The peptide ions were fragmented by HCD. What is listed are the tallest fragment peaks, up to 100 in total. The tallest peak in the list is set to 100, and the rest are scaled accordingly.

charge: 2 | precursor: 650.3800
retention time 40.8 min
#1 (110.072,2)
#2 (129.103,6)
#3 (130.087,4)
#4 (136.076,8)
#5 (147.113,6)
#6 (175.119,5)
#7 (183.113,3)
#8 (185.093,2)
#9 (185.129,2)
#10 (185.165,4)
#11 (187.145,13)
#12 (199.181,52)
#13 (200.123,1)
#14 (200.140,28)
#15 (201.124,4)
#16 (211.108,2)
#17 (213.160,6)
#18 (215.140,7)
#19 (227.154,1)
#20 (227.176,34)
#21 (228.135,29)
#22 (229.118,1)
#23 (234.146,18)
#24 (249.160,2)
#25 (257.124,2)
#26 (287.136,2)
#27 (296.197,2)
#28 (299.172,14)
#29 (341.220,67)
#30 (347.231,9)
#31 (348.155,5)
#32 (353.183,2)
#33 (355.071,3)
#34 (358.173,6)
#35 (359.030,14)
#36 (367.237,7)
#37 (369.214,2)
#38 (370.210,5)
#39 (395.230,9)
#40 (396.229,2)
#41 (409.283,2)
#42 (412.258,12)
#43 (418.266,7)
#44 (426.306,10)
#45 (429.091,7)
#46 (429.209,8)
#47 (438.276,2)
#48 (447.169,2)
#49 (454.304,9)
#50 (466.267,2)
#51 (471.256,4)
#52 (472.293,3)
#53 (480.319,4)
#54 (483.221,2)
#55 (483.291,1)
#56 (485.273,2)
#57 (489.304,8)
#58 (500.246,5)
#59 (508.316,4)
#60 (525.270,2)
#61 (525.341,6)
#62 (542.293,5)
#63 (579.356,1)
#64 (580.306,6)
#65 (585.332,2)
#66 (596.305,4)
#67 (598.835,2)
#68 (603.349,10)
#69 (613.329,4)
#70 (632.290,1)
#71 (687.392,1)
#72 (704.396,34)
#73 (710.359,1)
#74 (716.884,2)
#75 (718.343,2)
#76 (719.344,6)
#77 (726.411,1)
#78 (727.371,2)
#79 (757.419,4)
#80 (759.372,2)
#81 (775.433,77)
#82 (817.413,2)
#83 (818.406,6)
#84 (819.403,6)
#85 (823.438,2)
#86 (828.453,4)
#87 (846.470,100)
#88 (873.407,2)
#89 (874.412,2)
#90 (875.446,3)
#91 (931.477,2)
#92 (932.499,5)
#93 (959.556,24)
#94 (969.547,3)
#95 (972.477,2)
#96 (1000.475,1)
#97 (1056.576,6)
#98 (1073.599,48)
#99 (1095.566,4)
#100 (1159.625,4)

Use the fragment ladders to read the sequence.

Precursor m/z 650.3800, charge 2+, neutral mass 1298.745 Da.

y ions: C-terminus first, starting mass water plus a proton (19.018):
y1 147.113: +128.095 = K
y2 234.146: +87.033 = S
y3 347.231: +113.085 = L/I
y4 418.266: +71.035 = A
y5 489.304: +71.038 = A
y6 603.349: +114.045 = N
y7 704.396: +101.047 = T
y8 775.433: +71.037 = A
y9 846.470: +71.037 = A
y10 959.556: +113.086 = L/I
y11 1073.599: +114.043 = N
Interval from the last y ion to the full peptide (MH+): 226.15 = possibly L/I + L/I

b series, reading in from the N-terminus, initial value a proton (1.007):
b2 227.176: +226.169 = possibly L/I + L/I
b3 341.220: +114.044 = N
b4 454.304: +113.084 = L/I
b5 525.341: +71.037 = A

These singly charged ions give only part of the sequence: <226.169>NLAATNAALSK. Read L as L or I.

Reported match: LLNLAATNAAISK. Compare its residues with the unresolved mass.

The gap of 226.169 is LL, calculated 226.168.
Calculated mass 1298.756 Da; observed 1298.745 Da.

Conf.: 0.90
Fragment ions:
y(9)	846.470
y(8)	775.433
b(3)	341.220
a(2)	199.181
y(11)	1073.599
b(2)	227.176
y(7)	704.396
internal LN	228.135
internal LN-CO	200.140
y(10)	959.556
y(2)	234.146
internal NLA	299.172
internal LNLA	412.258
a(4)	426.306
y(6)	603.349
y(3)	347.231
b(4)	454.304
y(5)	489.304
y(4)	418.266
b(5)	525.341
y(1)-H2O	129.103
internal AATN	358.173
y(1)	147.113
y(11)-NH3	1056.576
internal NLAA	370.210
y(9)-H2O	828.453
y(1)-NH3	130.087
y(8)-H2O	757.419
b(5)-NH3	508.316
internal IS	201.124
internal IS-H2O	183.113
internal ATN	287.136
y(6)-H2O	585.332
internal LA	185.129
internal NAA	257.124
b(6)-NH3	579.356